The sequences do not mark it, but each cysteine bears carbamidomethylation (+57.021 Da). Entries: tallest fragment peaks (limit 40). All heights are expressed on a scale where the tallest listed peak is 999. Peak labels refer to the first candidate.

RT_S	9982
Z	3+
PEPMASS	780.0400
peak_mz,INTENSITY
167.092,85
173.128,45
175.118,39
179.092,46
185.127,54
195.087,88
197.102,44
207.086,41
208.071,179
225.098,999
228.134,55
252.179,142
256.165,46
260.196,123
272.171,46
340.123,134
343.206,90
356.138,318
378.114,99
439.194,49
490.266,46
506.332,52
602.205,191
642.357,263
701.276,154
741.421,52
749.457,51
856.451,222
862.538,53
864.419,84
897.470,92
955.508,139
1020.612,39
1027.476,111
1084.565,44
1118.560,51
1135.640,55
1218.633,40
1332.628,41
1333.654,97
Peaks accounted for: 260.196 (y(2)) | 506.332 (y(4)) | 749.457 (y(6)) | 862.538 (y(7)) | 1020.612 (y(9)) | 1135.640 (y(10)) | 225.098 (b(2)) | 356.138 (b(3)) | 602.205 (b(5)) | 701.276 (b(6)) | 207.086 (b(2)-H2O) | 197.102 (a(2)) | 185.127 (internal AI) | 228.134 (internal VQ) | 378.114 (internal MMD) | 490.266 (internal KDFV)
First choice: SHMMDVQGSTQ(deam)DSAIKDFVLK (weak); SHMMDVQ(deam)GSTQDSAIKDFVLK (very weak); SHMMDVQGSTQDSAIKDFVLK picked at isotope +1 (very weak)

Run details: Source species: Homo sapiens. Sample conditions: method: SILAC spike-in standard, Q Exactive LC-MS/MS. The protease here was trypsin. Fragmentation was done with HCD.